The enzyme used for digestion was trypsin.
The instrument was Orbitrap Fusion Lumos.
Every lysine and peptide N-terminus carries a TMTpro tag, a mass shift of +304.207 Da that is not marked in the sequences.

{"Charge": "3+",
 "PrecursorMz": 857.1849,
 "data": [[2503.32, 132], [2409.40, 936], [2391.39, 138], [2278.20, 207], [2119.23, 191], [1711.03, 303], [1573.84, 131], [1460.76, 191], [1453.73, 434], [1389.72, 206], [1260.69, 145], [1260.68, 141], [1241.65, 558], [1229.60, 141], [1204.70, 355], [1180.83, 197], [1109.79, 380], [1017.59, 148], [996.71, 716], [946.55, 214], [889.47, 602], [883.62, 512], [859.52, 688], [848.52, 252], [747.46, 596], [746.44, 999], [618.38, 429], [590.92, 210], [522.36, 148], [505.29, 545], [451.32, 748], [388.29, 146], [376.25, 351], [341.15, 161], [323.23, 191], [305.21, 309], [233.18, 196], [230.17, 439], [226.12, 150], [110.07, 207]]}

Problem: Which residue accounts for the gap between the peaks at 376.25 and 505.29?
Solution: Between the peaks lies a gap of 129.04, matching glutamate (E), for which the residue mass is 129.04.

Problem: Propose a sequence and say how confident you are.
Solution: AELQISANEEAILKK, probability 99%

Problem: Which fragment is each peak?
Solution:
mz,ion
451.32,y1+
883.62,y2+
996.71,y3+
1109.79,y4+
1180.83,y5+
590.92,y5++
1711.03,y10+
376.25,b1+
505.29,b2+
618.38,b3+
746.44,b4+
859.52,b5+
946.55,b6+
1017.59,b7+
1260.68,b9+
1389.72,b10+
1460.76,b11+
1573.84,b12+
2119.23,b14+
305.21,whole tag

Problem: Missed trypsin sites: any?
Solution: Count: 1. Location: after K14.

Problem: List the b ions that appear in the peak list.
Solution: b1, b2, b3, b4, b5, b6, b7, b9, b10, b11, b12 and b14.